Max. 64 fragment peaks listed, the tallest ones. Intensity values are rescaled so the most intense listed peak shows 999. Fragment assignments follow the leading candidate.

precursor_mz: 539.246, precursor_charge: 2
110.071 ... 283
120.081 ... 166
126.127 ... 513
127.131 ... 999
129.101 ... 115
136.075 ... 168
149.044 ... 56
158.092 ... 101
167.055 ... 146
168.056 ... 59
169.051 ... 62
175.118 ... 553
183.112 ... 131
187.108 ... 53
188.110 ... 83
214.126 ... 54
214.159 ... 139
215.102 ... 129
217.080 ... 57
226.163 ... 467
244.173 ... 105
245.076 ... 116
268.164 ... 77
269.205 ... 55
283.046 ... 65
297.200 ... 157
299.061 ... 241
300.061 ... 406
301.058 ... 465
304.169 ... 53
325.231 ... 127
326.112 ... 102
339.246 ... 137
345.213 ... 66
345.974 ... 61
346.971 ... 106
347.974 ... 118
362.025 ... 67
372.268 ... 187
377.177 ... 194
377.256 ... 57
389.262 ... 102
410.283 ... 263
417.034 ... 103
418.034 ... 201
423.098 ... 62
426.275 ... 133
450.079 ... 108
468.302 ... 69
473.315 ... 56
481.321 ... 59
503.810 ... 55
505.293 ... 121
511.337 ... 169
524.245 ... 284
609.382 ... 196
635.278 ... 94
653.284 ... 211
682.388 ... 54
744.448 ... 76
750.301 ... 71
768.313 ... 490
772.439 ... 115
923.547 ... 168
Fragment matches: 120.081 -> imm F, 158.092 -> y1-NH3, 175.118 -> y1, 183.112 -> a2, 377.177 -> y3, 524.245 -> y4, 635.278 -> y5-H2O, 653.284 -> y5, 750.301 -> y6-H2O, 768.313 -> y6
Assignment: [-17.0265]-QVVDEFSDR
Certainty: almost certain
Modifications: cyclisation to pyroglutamate on the N-terminus | Share of listed intensity explained: 22% | Backbone bonds with an ion: 5 of 8 | Source protein: DEAD/DEAH box helicase family protein (KCV87_33865, A0AA45L6U4) | Organism: Actinosynnema pretiosum | Neutral mass: 1076.477 Da

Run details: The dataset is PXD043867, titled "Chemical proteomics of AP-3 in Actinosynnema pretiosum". Material from Actinosynnema pretiosum was analysed. Experimental condition: strain: ATCC 31280; material: mycelium cell lysate; genotype: wild type; extract: photoaffinity probe pull-down, streptavidin enrichment; tmt mix: dead-YNE control probe (126) and QG-YNE AP-3 probe (127). The proteins had been digested by trypsin. The fragmentation method was HCD, and the measurements were made on Orbitrap Fusion Lumos.